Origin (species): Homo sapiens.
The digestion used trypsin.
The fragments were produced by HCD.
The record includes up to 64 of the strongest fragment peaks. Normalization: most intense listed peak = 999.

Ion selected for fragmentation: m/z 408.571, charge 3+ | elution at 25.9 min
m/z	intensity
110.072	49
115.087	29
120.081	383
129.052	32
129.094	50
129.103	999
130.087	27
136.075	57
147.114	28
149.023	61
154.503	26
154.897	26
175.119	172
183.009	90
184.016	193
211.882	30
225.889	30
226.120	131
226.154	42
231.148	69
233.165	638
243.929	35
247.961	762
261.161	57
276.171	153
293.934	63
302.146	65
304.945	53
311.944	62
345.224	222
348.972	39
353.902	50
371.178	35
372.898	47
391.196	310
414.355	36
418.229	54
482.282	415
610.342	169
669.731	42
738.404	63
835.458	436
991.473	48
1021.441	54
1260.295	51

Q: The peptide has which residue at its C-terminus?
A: Residue: arginine (R).

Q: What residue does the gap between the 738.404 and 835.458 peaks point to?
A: That is a gap of 97.054, so it matches proline (P) (residue mass 97.053).

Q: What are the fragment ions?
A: y1 175.119, y3 345.224, y4 482.282, y5 610.342, y6 738.404, y7 835.458, y7^2 418.229, b2 261.161, a2 233.165, int PQ 226.120, int KP 226.154, int FK 276.171, imm. H 110.072, imm. F 120.081

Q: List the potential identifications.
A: LFKPQQHGIR (high, 99%)

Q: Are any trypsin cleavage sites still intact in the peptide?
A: No site was missed.

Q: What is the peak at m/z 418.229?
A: The annotation at m/z 418.229 is y7^2, which stands for the last 7 residues (PQQHGIR), charge 2+.